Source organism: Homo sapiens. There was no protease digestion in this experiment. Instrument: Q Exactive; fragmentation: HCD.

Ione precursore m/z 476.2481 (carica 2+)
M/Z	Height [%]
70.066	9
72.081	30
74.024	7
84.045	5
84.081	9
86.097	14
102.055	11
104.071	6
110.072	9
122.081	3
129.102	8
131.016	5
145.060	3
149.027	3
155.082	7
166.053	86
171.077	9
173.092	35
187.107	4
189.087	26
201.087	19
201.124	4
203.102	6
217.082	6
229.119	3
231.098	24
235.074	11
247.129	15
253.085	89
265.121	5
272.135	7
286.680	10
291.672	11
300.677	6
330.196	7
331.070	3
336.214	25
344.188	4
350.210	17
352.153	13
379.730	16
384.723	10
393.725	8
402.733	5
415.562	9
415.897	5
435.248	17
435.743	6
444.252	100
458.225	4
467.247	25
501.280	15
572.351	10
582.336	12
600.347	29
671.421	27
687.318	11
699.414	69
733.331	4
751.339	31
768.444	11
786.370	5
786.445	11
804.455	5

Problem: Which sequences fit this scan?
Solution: RDTKVVSM[Oxidation]
Estimated confidence: firm, 99%

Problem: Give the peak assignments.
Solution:
mz,ion
166.053,y1
253.085,y2
352.153,y3
272.135,b2
501.280,b4
600.347,b5
300.677,b5^2
699.414,b6
350.210,b6^2
786.445,b7
393.725,b7^2
102.055,y1-CH4SO
189.087,y2-CH4SO
235.074,y2-H2O
582.336,b5-H2O
291.672,b5-H2O^2
384.723,b7-H2O^2
572.351,a5
671.421,a6
444.252,precursor-CH4SO^2
467.247,precursor-H2O^2
187.107,int. VS
217.082,int. DT
72.081,imm. V
84.081,imm. K-NH3

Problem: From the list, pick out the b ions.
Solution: b2, b4, b5, b6 and b7.

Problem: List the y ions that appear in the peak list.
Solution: y1, y2 and y3.

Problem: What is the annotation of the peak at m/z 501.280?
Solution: It is b4 at m/z 501.280: the first 4 residues (RDTK), charge 1+.